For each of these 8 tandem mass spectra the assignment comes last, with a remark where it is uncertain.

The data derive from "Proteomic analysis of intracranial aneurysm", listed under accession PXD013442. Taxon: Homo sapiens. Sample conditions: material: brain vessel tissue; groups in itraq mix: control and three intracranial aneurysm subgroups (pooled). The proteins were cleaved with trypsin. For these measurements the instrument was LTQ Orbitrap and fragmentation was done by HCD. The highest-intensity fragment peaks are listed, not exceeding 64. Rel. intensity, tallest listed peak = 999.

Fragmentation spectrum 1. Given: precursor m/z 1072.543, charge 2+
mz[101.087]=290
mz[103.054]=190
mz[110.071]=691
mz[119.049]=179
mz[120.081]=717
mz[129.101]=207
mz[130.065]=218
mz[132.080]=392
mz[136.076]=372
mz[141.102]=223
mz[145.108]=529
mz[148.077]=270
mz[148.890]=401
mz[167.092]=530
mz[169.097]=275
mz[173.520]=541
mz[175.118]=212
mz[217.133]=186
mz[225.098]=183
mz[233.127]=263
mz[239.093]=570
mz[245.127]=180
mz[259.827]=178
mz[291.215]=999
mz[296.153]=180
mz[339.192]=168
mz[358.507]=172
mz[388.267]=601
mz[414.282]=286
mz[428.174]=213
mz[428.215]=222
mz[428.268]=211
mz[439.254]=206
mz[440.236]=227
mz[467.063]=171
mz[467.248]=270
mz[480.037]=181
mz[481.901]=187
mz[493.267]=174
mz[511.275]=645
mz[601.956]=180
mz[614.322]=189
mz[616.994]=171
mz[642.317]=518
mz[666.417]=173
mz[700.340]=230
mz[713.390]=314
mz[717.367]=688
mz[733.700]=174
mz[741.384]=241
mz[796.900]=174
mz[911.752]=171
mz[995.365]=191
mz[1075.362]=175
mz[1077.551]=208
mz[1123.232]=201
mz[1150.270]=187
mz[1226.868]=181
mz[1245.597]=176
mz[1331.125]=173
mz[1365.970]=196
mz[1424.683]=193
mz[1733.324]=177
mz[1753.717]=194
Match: (+144.10)-H(+57.02)TAMVSWGGVSIPNSPFR [40%]
Ion assignments:
immonium F: 120.081
immonium H: 110.071
y_6: 717.367
b_3: 511.275
intact tag: 145.108
b_4: 642.317
a_5: 713.390
b_5: 741.384
y_6-NH3: 700.340
b_2: 440.236
y_1: 175.118
a_4: 614.322
b_3-H2O: 493.267
b_1: 339.192

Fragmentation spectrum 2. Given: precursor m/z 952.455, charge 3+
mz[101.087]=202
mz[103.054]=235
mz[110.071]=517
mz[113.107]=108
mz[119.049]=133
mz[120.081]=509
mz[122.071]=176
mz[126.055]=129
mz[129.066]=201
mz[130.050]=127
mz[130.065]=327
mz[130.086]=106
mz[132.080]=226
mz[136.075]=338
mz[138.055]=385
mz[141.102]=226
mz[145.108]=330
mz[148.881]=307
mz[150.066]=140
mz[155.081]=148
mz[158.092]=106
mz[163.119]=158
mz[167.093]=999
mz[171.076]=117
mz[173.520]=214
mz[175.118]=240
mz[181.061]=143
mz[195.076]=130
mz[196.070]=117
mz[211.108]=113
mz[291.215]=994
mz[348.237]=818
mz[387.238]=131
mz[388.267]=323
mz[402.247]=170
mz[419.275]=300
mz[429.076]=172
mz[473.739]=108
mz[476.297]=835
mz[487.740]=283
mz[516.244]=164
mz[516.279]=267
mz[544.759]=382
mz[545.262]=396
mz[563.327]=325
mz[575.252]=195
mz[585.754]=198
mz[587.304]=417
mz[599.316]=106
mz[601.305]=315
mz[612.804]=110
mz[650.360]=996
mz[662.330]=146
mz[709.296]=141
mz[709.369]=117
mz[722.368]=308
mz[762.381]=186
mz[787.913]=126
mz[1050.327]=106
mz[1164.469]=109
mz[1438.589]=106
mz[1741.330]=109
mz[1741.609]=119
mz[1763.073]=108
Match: (+144.10)-EIETYH(+57.02)NLLEGGQEDFESSGAGK(+144.10) [75%]
Ion assignments:
y_6: 650.360
y_1: 291.215
y_4: 476.297
y_2: 348.237
immonium H: 110.071
immonium F: 120.081
b_7^2+ isotope: 545.262
b_7^2+: 544.759
immonium Y: 136.075
intact tag: 145.108
y_5: 563.327
b_8^2+: 601.305
b_10^2+: 722.368
y_3: 419.275
b_6^2+: 487.740
b_3: 516.279
int(GA): 129.066
b_5-H2O: 762.381
y_3-NH3: 402.247
b_2: 387.238
b_4-H2O: 599.316

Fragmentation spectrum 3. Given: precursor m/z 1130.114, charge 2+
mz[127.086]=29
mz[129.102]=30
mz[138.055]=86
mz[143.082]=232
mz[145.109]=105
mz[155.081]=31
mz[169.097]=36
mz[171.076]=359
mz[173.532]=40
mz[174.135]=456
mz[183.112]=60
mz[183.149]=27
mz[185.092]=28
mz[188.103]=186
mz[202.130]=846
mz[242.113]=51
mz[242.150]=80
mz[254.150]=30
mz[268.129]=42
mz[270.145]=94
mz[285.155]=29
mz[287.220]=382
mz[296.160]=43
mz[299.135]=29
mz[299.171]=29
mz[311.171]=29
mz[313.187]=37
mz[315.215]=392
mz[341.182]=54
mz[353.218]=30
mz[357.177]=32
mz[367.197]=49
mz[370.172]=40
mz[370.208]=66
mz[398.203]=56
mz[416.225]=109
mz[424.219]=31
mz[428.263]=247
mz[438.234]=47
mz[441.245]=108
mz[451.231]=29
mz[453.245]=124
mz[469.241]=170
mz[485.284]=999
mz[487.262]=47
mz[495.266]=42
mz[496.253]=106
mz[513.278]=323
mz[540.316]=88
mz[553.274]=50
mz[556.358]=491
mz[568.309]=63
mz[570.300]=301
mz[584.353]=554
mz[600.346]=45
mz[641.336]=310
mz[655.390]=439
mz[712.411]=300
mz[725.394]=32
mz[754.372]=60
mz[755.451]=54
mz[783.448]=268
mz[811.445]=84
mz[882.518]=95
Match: (+144.10)-GLP(+15.99)GVAGAVGEP(+15.99)GPLGIAGPP(+15.99)GAR [70%]
Ion assignments:
b_4: 485.284
b_1: 202.130
b_5: 584.353
a_5: 556.358
a_1: 174.135
b_6: 655.390
b_2: 315.215
a_2: 287.220
int(P(+15.99)G): 171.076
y_5: 513.278
y_7: 641.336
y_6: 570.300
b_7: 712.411
b_8: 783.448
b_3: 428.263
int(P(+15.99)G-CO): 143.082
int(P(+15.99)GVAGA): 469.241
y_4: 416.225
y_5-NH3: 496.253
intact tag: 145.109
b_9: 882.518
int(P(+15.99)GV): 270.145
y_9: 811.445
int(GIA): 242.150
int(P(+15.99)GVAG): 398.203
a_8: 755.451
int(P(+15.99)GVA): 341.182
int(P(+15.99)GA): 242.113
y_6-NH3: 553.274
int(P(+15.99)GPLG): 438.234
int(P(+15.99)GP): 268.129
int(AVGE): 357.177
int(GP): 155.081
int(GVAG): 285.155
int(VAGA): 299.171
int(GP-CO): 127.086

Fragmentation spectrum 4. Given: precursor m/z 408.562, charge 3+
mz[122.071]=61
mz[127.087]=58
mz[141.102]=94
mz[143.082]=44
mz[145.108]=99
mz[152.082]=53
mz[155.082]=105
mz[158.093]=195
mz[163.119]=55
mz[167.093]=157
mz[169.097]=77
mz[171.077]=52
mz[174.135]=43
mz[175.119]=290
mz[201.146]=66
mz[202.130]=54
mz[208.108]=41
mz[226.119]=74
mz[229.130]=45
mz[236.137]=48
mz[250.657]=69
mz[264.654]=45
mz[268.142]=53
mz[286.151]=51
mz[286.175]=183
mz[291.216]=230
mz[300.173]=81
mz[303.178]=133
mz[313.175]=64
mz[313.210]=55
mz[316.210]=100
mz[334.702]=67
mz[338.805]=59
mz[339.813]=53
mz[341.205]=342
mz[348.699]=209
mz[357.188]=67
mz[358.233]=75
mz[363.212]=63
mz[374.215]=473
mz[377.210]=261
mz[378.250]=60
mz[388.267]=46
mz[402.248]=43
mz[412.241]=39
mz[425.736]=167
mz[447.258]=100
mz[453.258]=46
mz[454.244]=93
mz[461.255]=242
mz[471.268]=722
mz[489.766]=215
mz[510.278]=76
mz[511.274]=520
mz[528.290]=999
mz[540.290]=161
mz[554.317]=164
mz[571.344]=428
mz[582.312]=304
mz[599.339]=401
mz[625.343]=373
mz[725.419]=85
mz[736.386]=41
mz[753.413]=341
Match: none found

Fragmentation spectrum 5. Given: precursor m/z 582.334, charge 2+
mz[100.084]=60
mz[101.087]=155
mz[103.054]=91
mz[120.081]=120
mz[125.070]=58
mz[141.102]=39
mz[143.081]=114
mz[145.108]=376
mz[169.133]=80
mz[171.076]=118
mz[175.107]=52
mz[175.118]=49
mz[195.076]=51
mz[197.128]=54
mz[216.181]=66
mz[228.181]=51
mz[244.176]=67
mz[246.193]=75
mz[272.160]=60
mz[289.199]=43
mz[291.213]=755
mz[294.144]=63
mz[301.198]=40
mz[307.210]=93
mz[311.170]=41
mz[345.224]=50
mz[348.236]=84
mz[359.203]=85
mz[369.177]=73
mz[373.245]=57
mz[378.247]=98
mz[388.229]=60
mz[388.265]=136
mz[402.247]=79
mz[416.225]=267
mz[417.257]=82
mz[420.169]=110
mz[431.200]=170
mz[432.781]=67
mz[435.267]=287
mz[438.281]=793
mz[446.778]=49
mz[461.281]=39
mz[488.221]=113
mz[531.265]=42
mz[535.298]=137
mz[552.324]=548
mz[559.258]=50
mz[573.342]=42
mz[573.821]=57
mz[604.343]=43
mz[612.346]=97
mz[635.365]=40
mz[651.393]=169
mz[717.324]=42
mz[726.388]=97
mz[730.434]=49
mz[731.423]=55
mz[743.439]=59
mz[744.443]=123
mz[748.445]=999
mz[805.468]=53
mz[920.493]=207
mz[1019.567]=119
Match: (+144.10)-VD(+57.02)PVNFK(+144.10) [75%]
Ion assignments:
y_5: 748.445
y_2: 438.281
y_1: 291.213
y_3: 552.324
intact tag: 145.108
b_2: 416.225
y_6: 920.493
y_4: 651.393
y_3-NH3: 535.298
immonium F: 120.081
b_5: 726.388
b_4: 612.346
int(PV-CO): 169.133
int(D(+57.02)PV): 369.177
b_1: 244.176
a_1: 216.181
a_2: 388.229
precursor-NH3^2+: 573.821
y_5-NH3: 731.423
int(PV): 197.128
int(PVN): 311.170

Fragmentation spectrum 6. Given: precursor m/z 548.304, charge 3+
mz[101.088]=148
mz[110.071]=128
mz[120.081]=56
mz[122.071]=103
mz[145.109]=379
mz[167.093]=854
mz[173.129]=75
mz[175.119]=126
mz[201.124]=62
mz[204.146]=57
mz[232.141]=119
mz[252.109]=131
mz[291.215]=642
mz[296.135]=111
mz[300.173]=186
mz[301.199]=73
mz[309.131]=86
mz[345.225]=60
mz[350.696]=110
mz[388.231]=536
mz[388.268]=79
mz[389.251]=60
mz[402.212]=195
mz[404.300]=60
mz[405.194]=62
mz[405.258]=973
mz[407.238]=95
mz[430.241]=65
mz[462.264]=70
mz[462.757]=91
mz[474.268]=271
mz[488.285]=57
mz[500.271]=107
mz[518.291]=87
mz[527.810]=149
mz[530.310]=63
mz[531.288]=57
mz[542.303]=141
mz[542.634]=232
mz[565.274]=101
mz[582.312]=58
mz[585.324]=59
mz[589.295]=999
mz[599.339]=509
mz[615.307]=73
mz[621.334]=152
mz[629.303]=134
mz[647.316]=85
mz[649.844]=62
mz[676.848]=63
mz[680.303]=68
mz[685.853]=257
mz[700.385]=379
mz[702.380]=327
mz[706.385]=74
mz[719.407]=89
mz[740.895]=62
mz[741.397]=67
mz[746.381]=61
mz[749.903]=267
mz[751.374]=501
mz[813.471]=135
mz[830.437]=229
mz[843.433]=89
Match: (+144.10)-SLEDLQLTH(+57.02)NK(+144.10) [90%]
Molecular formula: C65[13C]6H119N19[15N]2O23 | Calculated monoisotopic mass: 1641.8930 Da | Intensity explained: 62% | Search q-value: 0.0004
Ion assignments:
b_4: 589.295
y_2: 405.258
y_1: 291.215
y_2-NH3: 388.231
y_3: 599.339
y_4: 700.385
intact tag: 145.109
b_5: 702.380
b_3: 474.268
precursor-NH3^3+: 542.634
b_6: 830.437
y_3^2+: 300.173
y_7^2+: 527.810
precursor-H2O^3+: 542.303
y_5: 813.471
immonium H: 110.071
b_1: 232.141
int(TH(+57.02)): 296.135
y_4^2+: 350.696
y_5^2+: 407.238
y_6-NH3^2+: 462.757
int(H(+57.02)N): 309.131
y_10^2+: 706.385
y_6-H2O^2+: 462.264
b_10^2+: 676.848
y_9^2+: 649.844
b_2: 345.225
y_8^2+: 585.324
y_3-NH3: 582.312
a_1: 204.146

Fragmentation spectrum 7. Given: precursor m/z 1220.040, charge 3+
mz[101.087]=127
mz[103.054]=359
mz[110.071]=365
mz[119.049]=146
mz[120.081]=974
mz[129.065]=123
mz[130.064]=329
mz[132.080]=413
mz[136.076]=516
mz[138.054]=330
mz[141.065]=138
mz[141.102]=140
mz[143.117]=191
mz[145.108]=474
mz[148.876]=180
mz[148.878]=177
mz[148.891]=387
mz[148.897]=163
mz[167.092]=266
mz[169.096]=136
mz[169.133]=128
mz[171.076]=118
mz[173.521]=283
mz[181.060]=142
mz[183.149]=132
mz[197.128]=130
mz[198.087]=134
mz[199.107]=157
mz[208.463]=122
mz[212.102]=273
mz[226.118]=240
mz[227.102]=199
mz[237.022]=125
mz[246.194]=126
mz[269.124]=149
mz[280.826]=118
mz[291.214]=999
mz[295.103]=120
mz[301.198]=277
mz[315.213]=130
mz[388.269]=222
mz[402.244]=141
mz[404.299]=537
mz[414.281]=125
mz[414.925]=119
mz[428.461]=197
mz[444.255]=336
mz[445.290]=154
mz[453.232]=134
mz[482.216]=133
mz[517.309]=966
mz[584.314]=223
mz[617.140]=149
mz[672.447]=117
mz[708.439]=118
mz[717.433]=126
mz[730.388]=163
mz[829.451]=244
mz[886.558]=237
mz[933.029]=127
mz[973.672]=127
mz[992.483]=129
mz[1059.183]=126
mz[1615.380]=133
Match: (+144.10)-VAEGTQVLELPFK(+144.10)GDDITMVLILPK(+144.10)PEK(+144.10) at M+1 [90%]
Molecular formula: C157[13C]12H282N36[15N]4O46S | Calculated monoisotopic mass: 3656.0962 Da | Intensity explained: 32% | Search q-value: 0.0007
Ion assignments:
y_1: 291.214
immonium F: 120.081
y_3: 517.309
intact tag: 145.108
b_3: 444.255
b_7: 829.451
y_5: 886.558
b_5-H2O: 584.314
b_6: 730.388
y_2-H2O: 402.244
b_2: 315.213

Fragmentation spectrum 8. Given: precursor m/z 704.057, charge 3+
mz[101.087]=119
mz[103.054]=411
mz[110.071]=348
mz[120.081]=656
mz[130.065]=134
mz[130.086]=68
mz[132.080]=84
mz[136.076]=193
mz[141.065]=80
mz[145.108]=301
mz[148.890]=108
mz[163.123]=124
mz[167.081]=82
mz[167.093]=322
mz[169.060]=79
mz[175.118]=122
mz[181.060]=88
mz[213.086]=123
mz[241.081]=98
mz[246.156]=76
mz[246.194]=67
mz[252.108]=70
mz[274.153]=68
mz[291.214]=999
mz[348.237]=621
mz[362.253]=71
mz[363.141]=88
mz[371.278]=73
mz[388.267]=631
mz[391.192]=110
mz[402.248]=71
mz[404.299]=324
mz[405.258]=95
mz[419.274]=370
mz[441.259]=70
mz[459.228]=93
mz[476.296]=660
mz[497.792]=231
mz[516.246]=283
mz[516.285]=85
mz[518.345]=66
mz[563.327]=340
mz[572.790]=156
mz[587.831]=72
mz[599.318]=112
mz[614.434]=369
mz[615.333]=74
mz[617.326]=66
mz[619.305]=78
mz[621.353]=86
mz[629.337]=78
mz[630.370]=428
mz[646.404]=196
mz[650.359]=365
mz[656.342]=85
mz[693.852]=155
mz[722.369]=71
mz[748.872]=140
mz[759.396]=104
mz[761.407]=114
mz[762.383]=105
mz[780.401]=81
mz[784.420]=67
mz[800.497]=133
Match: (+144.10)-EGETITEVIH(+57.02)GEPIIK(+144.10) [35%]
Ion assignments:
y_1: 291.214
y_4: 614.434
immonium H: 110.071
y_2: 404.299
intact tag: 145.108
y_7^2+: 497.792
b_12^2+: 748.872
y_6: 800.497
b_5-H2O: 656.342
a_1: 246.156
b_1: 274.153